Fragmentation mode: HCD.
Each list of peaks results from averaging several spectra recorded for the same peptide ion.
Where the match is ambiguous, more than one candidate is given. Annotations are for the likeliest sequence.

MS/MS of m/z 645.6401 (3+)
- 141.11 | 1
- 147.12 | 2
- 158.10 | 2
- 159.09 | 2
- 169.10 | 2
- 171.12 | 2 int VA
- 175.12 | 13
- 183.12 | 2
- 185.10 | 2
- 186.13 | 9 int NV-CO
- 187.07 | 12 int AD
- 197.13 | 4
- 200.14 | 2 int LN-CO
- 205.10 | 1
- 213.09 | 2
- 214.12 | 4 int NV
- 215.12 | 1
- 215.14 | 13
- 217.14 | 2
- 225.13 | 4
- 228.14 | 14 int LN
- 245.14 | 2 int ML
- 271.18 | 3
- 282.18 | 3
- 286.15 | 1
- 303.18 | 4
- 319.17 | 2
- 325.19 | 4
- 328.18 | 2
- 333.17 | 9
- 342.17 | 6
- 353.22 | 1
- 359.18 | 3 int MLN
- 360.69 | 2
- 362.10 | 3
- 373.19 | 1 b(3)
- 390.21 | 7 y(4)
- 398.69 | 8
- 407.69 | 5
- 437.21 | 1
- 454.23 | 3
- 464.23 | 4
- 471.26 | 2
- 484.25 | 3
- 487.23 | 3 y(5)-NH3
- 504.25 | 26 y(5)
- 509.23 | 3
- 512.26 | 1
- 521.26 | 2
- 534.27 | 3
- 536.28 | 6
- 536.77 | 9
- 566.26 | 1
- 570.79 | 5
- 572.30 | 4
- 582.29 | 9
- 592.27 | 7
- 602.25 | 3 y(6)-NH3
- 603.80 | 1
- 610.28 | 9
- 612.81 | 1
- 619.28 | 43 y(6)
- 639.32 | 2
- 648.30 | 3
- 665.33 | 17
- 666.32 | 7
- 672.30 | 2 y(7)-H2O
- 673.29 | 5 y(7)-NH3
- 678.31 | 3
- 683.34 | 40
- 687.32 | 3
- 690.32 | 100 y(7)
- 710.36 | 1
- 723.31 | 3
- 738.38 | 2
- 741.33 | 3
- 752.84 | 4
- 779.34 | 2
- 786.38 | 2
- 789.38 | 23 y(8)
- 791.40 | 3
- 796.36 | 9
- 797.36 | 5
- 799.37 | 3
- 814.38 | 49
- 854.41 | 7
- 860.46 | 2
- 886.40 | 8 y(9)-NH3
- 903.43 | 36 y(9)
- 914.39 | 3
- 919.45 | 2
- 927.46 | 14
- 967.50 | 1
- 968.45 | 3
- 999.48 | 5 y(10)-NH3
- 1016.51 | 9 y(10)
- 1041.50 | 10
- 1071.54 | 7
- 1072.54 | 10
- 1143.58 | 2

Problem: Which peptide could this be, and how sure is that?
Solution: MIQEQT[+57.0215]MLNVADNSGAR [0.99]

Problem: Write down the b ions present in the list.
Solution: b3.

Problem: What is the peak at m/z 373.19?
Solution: The m/z 373.19 peak is b(3), meaning the first 3 residues (MIQ), charge 1+.